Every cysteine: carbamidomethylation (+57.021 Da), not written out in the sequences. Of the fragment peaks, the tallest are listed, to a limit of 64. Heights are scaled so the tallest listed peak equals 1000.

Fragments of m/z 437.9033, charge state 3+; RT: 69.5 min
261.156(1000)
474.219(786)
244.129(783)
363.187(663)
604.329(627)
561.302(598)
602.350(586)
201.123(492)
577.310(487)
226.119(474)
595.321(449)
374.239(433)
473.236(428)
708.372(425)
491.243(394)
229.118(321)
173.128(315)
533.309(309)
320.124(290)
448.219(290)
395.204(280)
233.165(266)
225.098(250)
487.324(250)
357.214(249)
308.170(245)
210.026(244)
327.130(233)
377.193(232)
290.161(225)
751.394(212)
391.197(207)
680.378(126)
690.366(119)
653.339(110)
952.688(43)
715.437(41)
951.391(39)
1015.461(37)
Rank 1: KN(deam)GFLFIQTDK
Chance of being right: 0.80
Interpreted peaks: y3 363.187 | y4 491.243 | y5 604.329 | y6 751.394 | y10^3 395.204 | b2 244.129 | b4 448.219 | b5 561.302 | b6 708.372 | y4-H2O 473.236 | y4-NH3 474.219 | b2-H2O 226.119 | b6-H2O 690.366 | a5 533.309 | a6 680.378 | internal N(deam)GF 320.124

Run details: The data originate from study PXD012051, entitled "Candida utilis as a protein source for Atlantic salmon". The specimen is from Salmo salar. The sample: material: blood plasma. The digesting enzyme was trypsin. Instrument = Q Exactive.